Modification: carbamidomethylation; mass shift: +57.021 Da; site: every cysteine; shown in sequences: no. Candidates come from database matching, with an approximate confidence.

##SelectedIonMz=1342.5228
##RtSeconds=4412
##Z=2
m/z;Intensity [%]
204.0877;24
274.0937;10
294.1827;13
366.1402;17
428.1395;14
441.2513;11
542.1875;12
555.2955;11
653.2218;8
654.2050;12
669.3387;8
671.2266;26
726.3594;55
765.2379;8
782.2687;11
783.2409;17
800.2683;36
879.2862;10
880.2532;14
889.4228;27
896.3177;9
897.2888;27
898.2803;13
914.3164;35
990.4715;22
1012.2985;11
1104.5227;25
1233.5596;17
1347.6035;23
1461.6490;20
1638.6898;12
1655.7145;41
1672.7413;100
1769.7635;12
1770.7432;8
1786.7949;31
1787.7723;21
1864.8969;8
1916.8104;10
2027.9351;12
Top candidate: NT[+79.9663]DDNEENPNNNENTYGNNFFK
Confidence: very strong
Competing matches: none in contention
Molecular formula: C107H151N32O48P | Share of listed intensity explained: 69% | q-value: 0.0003 | Protein's organism: Homo sapiens
Ion assignments: 1672.7413 [y14+], 726.3594 [y6+], 1655.7145 [y14-NH3+], 800.2683 [b7-H3PO4+], 914.3164 [b8-H3PO4+], 1786.7949 [y15+], 889.4228 [y7+], 671.2266 [b6-H3PO4+], 1104.5227 [y9+], 1347.6035 [y11+], 990.4715 [y8+], 1461.6490 [y12+], 1233.5596 [y10+], 428.1395 [b4-H3PO4+], 294.1827 [y2+], 1769.7635 [y15-NH3+], 542.1875 [b5-H3PO4+], 555.2955 [y4+], 441.2513 [y3+], 1012.2985 [b8+], 669.3387 [y5+]

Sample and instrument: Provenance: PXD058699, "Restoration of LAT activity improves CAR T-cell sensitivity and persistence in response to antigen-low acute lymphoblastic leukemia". Sample species: Homo sapiens. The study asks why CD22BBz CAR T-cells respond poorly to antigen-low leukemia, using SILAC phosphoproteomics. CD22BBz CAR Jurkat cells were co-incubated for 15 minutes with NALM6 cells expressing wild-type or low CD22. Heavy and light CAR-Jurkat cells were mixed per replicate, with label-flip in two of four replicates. Sample details: strain: Jurkat (CD22BBz CAR clone) co-incubated with NALM6; material: cells; time: 15 min co-incubation; extract: phosphopeptides (TiO2 and Fe-NTA enrichment); fraction: high pH fraction 11. Proteolytic enzyme: trypsin. Spectra were recorded on Q Exactive HF-X using HCD fragmentation.